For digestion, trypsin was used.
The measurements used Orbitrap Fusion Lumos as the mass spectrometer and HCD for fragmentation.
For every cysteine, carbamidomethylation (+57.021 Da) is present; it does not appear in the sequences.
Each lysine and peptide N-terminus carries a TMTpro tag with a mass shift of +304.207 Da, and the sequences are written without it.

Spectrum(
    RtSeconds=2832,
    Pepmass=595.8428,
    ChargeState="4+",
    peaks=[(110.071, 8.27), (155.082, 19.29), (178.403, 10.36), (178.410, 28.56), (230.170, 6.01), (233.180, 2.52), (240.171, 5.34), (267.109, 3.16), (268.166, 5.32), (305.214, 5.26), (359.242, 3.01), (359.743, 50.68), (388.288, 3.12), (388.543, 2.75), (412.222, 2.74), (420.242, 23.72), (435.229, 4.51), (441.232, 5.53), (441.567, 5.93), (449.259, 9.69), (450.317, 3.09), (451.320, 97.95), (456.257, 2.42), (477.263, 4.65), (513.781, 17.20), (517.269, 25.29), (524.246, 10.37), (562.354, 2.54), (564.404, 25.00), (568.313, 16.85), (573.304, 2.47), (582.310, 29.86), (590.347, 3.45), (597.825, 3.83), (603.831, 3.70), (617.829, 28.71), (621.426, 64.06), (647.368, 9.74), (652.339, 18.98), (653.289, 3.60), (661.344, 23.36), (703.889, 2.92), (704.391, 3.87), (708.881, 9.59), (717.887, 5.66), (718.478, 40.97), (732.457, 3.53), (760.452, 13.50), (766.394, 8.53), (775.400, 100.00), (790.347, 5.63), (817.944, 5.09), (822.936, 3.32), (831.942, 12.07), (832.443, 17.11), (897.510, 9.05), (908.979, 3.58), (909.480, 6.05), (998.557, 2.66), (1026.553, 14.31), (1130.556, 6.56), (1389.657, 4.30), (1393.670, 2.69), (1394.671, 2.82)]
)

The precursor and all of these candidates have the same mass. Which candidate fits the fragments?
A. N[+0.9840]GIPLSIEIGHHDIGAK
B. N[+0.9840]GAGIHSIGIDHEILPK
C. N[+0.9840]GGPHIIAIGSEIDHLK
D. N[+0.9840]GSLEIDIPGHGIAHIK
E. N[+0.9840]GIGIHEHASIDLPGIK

E

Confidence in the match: 99%
Peak assignments: 451.320 = y1; 564.404 = y2; 621.426 = y3; 718.478 = y4; 359.743 = y4 2+; 420.242 = b1; 477.263 = b2; 590.347 = b3; 647.368 = b4; 760.452 = b5; 897.510 = b6; 449.259 = b6 2+; 1026.553 = b7; 513.781 = b7 2+; 582.310 = b8 2+; 388.543 = b8 3+; 617.829 = b9 2+; 412.222 = b9 3+; 661.344 = b10 2+; 441.232 = b10 3+; 717.887 = b11 2+; 775.400 = b12 2+; 517.269 = b12 3+; 831.942 = b13 2+; 908.979 = b15 2+; 573.304 = b8-H2O 2+; 652.339 = b10-H2O 2+; 708.881 = b11-H2O 2+; 766.394 = b12-H2O 2+; 822.936 = b13-H2O 2+; 562.354 = a3; 732.457 = a5; 998.557 = a7; 155.082 = internal-PG; 267.109 = internal-HE; 268.166 = internal-LPG; 110.071 = immonium H; 305.214 = cleaved tag; 441.567 = b10 3+ M+1; 832.443 = b13 2+ M+1; 909.480 = b15 2+ M+1